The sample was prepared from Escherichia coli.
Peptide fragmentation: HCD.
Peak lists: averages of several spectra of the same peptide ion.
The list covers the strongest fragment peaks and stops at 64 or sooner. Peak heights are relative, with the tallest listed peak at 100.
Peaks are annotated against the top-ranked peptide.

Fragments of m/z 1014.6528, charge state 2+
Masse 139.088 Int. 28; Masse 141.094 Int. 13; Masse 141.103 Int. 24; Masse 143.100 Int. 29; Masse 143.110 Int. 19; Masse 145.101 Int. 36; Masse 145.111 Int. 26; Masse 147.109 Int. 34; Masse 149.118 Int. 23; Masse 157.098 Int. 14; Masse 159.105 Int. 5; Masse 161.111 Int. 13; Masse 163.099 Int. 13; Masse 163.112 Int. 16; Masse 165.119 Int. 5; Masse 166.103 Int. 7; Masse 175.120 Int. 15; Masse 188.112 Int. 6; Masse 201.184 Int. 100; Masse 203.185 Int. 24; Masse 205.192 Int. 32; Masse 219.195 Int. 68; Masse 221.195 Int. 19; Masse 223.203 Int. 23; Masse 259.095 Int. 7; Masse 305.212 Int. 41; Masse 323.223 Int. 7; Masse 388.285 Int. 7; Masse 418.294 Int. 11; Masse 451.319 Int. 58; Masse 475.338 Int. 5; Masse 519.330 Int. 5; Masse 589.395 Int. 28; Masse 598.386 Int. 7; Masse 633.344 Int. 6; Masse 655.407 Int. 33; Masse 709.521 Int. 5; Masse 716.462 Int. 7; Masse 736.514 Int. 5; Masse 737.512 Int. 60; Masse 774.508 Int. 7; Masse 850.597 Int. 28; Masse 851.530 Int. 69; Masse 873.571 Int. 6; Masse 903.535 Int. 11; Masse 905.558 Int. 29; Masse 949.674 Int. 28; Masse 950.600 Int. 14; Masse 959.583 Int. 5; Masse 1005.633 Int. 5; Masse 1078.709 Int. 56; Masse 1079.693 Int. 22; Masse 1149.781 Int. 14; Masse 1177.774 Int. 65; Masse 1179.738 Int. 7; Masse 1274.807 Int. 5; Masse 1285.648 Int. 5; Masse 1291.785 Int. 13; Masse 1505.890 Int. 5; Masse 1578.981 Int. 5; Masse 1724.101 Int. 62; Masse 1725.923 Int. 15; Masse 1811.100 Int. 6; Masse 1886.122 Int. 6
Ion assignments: 305.212 whole tag | 451.319 y1 | 589.395 b5^2+ | 598.386 y2 | 655.407 y3 | 709.521 a1 | 737.512 b1 | 850.597 b2 | 851.530 y5 | 949.674 b3 | 950.600 y6 | 1005.633 prec-18^2+ | 1078.709 b4 | 1149.781 a5 | 1177.774 b5 | 1291.785 y9
First choice: (itraq8)-K(itraq8)LVEVPVGFK(itraq8)
Confidence in the match: very strong
Mods: an iTRAQ 8-plex tag on the N-terminus, an iTRAQ 8-plex tag on K1 and an iTRAQ 8-plex tag on K10; Molecular formula: C75[13C]21H162N21[15N]3O22; Calculated monoisotopic mass: 2027.2911 Da; Intensity explained: 38%; Backbone bonds with an ion: 8 of 9; Taxon: Escherichia coli; Order taken from the database: P6-V7